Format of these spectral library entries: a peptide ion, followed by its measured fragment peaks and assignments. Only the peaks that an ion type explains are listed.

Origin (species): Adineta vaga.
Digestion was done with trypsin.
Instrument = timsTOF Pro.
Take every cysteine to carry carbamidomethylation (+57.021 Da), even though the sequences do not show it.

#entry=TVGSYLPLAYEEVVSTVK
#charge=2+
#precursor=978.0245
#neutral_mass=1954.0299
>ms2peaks
pk 201.125 12 "b2"
pk 327.164 24 "b4-H2O"
pk 345.178 23 "b4"
pk 407.196 9 "internal VGSY"
pk 434.262 13 "y4"
pk 480.246 15 "a5"
pk 490.231 55 "b5-H2O"
pk 508.247 32 "b5"
pk 533.329 16 "y5"
pk 593.332 80 "a6"
pk 603.314 90 "b6-H2O"
pk 621.326 48 "b6"
pk 667.862 49 "y12++"
pk 761.448 10 "y7"
pk 831.466 8 "b8"
pk 884.483 8 "b9-H2O"
pk 890.485 7 "y8"
pk 891.482 8 "y8 isotope"
pk 1053.545 25 "y9"
pk 1054.551 29 "y9 isotope"
pk 1124.590 20 "y10"
pk 1334.724 100 "y12"
END
Assignment confidence: 0.99

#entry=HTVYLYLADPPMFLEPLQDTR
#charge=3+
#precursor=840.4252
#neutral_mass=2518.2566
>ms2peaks
pk 239.116 6 "b2"
pk 338.184 7 "b3"
pk 365.202 8 "y6++"
pk 501.251 7 "b4"
pk 519.253 12 "y4"
pk 587.302 38 "b10++"
pk 614.333 16 "b5"
pk 635.829 12 "b11++"
pk 673.849 11 "y11++"
pk 701.349 7 "b12++"
pk 713.368 7 "y12-H2O++"
pk 715.350 13 "internal PPMFLE"
pk 722.371 100 "y12++"
pk 729.390 65 "y6"
pk 777.394 35 "b6"
pk 779.883 6 "y13++"
pk 834.425 10 "precursor-H2O+++"
pk 858.433 26 "y7"
pk 890.478 14 "b7"
pk 961.515 12 "b8"
pk 971.518 14 "y8"
pk 1058.526 4 "b9-H2O"
pk 1076.540 47 "b9"
END
Assignment confidence: 0.99

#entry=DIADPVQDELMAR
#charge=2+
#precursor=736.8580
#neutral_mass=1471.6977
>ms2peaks
pk 201.125 10 "a2"
pk 229.121 13 "b2"
pk 300.153 16 "b3"
pk 383.194 16 "internal ADPV"
pk 415.181 28 "b4"
pk 512.236 8 "b5"
pk 529.771 85 "y9++"
pk 587.285 15 "y10++"
pk 611.296 15 "b6"
pk 619.326 43 "y5"
pk 734.349 44 "y6"
pk 845.393 15 "y7-NH3"
pk 862.409 100 "y7"
pk 961.479 10 "y8"
pk 1058.529 95 "y9"
pk 1173.548 21 "y10"
pk 1244.597 18 "y11"
END
Assignment confidence: 0.99